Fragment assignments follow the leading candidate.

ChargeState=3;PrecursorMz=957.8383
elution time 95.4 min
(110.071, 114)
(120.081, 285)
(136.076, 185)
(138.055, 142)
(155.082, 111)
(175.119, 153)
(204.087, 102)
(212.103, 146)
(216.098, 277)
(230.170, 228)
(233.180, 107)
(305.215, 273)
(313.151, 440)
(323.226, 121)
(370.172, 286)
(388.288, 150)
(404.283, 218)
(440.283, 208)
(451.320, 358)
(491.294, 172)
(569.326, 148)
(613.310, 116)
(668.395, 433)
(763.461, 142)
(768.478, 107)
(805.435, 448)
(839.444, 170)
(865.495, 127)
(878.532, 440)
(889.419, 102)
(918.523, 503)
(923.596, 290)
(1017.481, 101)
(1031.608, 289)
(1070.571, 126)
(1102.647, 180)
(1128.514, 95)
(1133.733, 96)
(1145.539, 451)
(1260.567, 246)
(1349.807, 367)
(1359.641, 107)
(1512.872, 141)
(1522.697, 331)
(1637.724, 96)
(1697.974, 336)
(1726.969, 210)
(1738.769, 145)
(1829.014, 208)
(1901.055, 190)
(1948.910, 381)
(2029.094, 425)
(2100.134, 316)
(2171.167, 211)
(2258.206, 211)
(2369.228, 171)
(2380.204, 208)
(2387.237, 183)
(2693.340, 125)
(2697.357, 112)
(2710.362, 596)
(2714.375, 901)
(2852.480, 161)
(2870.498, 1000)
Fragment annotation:
- y1 +R, 175.12
- y4 +QYF, 613.31
- y6 +FE, 889.42
- y7 +Q, 1017.48
- y8 +Q, 1145.54
- y9 +D, 1260.57
- y10 +V, 1359.64
- y11 +Y, 1522.70
- y12 +D, 1637.72
- y13 +T, 1738.77
- y15 +PI, 1948.91
- b1 +[+304.2071]-W, 491.29
- b2 +K[+304.2071], 923.60
- b4 +PI, 1133.73
- b6 +TD, 1349.81
- b7 +Y, 1512.87
- b9 +VD, 1726.97
- b14, 2387.24
- y8-17, 1128.51
- b14-18, 2369.23
- Imm-F, 120.08
- Imm-Y, 136.08
- cleaved tag, 305.22
Putative IDs: {"[+304.2071]-WK[+304.2071]PITDYVDQQFEQYFR": "99%"}
Formula: C123[13C]14H197N27[15N]4O36
Precursor error: +1.5 ppm
Matched intensity: 30%
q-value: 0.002
Precursor neutral mass: 2870.493 Da
Peptide ends: one end was not made by the enzyme
Order not shown by the fragments: P3-I4, F12-E13, Y15-F16

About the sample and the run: The specimen is from Rattus norvegicus. Experimental condition: material: hippocampus; time: young adult (8 weeks old at start); tmt mix: ethanol gavage and water gavage rats; fraction: 13. Digestion of the proteins employed trypsin. For these measurements the instrument was Q Exactive HF.